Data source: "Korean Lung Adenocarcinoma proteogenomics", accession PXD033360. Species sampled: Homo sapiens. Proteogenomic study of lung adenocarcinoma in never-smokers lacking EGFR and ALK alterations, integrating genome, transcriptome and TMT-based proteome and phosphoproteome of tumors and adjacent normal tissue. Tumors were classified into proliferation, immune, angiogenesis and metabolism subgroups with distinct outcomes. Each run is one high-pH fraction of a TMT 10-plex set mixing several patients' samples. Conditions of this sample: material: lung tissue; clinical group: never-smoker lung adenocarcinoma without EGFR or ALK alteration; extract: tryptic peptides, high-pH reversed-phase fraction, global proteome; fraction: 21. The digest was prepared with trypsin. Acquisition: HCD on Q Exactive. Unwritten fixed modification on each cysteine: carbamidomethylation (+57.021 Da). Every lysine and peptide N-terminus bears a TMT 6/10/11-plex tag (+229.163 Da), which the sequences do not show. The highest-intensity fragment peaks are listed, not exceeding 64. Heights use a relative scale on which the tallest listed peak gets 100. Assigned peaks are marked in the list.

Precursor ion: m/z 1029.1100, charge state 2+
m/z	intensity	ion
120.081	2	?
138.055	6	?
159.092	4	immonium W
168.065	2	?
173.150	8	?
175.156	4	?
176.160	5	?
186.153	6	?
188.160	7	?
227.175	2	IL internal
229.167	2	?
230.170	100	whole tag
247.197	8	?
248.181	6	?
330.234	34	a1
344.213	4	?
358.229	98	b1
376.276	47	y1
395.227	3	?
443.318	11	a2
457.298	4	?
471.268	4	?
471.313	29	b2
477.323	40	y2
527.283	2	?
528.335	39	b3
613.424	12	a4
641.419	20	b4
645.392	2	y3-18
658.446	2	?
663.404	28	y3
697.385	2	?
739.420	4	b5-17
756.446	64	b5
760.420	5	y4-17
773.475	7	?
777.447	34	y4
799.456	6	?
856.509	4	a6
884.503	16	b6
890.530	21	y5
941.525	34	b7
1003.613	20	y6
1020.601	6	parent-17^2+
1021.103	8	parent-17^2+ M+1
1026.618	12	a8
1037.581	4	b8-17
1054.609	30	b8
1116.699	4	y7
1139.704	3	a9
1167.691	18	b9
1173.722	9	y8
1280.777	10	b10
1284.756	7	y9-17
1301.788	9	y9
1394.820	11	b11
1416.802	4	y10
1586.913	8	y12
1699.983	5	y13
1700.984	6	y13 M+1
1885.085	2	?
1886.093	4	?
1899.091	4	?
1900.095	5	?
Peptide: QLGLDQGILLNWTK
Assignment confidence: almost certain
Modified residues: only the fixed ones
Chemical formula: C89[13C]8H159N21[15N]2O25
Calculated mass: 2056.2087 Da
Matched intensity: 89%
Bonds covered: 13 of 13
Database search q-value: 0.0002